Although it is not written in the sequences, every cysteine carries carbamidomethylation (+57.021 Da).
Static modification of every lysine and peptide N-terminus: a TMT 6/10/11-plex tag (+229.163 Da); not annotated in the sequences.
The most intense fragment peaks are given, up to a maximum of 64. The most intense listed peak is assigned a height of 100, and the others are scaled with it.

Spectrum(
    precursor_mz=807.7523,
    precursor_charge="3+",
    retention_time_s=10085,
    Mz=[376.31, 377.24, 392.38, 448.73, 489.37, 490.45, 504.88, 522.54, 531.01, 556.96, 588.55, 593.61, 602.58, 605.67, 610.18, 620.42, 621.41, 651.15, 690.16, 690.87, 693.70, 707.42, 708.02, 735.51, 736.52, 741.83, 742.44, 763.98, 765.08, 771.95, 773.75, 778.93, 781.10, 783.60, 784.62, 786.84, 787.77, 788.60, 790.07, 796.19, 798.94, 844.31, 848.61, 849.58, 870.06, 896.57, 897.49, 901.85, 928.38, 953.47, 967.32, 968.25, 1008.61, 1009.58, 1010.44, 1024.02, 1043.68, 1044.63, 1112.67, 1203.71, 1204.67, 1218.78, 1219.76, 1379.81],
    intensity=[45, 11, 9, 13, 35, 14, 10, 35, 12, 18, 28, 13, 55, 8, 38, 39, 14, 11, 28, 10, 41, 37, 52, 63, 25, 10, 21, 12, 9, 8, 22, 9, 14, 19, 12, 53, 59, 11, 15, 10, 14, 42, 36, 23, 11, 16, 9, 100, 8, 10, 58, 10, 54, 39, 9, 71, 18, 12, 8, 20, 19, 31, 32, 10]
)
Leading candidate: SLHSELM(ox)CPICLDMLK
Est. probability: 99%
Share of listed intensity explained: 66%
Bonds covered: 12 of 15
Observed mass: 2420.235 Da
Residues whose order the peaks leave open: S1-H3, S4-E5
Interpreted peaks: {"376.31": "y1", "377.24": "y1 M+1", "392.38": "b5 2+", "448.73": "b6 2+", "489.37": "y2", "490.45": "y2 M+1", "504.88": "y6 2+", "522.54": "b7 2+", "602.58": "b8 2+", "610.18": "y8 2+", "620.42": "y3", "621.41": "y3 M+1", "651.15": "b9 2+", "690.16": "y9 2+", "707.42": "b10 2+", "735.51": "y4", "736.52": "y4 M+1", "783.60": "b5", "784.62": "b5 M+1", "787.77": "b11 2+", "844.31": "b12 2+", "848.61": "y5", "849.58": "y5 M+1", "896.57": "b6", "897.49": "b6 M+1", "901.85": "b13 2+", "928.38": "y13 2+", "967.32": "b14 2+", "1008.61": "y6", "1009.58": "y6 M+1", "1043.68": "b7", "1044.63": "b7 M+1", "1203.71": "b8", "1204.67": "b8 M+1", "1218.78": "y8"}

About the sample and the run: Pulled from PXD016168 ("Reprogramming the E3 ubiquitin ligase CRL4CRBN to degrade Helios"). The sample under study is from Homo sapiens. Experimental condition: run type: fraction series; strain: Jurkat; material: cells; health: T-cell acute lymphoblastic leukemia cell line; time: 4 hours; tmt channels: vehicle (DMSO) x3, ALV1 1 µM, ALV2 1 µM; fraction: 21. The peptides result from digestion with trypsin. MS instrument: Orbitrap Fusion Lumos | fragmentation: CID. Expect fragment mass errors of up to 0.5 m/z.